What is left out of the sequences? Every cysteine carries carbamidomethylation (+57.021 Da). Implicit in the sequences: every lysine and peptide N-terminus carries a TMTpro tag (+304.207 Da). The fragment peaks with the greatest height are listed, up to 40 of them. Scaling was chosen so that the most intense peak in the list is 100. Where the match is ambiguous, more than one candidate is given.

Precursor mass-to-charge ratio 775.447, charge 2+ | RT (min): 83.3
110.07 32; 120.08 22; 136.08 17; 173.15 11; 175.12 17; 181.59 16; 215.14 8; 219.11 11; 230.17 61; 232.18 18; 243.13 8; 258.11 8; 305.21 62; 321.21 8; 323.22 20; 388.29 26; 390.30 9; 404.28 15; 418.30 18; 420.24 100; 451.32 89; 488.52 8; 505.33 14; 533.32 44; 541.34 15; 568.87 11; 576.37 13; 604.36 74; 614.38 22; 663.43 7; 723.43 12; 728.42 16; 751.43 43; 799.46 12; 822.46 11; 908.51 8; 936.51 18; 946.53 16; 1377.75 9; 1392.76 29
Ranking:
1. DLAFANYK | 99%
Modified residues: only the fixed ones
Chemical formula: C60[13C]14H114N12[15N]4O19
Monoisotopic mass: 1548.8797 Da
Explained intensity: 63%
Protein: Conserved oligomeric Golgi complex subunit 8 (Cog8, Q9JJA2)
Location: 87-94
Protein's organism: Mus musculus
Order not fixed by the main ion series: none
Peak labels:
ion	m/z
y1+	451.32
y2+	614.38
y3+	728.42
y4+	799.46
y5+	946.53
b1+	420.24
b2+	533.32
b3+	604.36
b4+	751.43
b5+	822.46
b6+	936.51
a2+	505.33
a3+	576.37
a4+	723.43
a6+	908.51
int(AF)	219.11
F immonium	120.08
Y immonium	136.08
whole tag	305.21

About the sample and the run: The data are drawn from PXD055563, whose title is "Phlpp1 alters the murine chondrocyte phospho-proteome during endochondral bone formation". The biological source of the sample is Mus musculus. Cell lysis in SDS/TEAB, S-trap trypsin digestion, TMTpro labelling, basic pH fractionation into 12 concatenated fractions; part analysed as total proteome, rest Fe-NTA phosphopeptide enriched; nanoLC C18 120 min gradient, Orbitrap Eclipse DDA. enzyme=trypsin.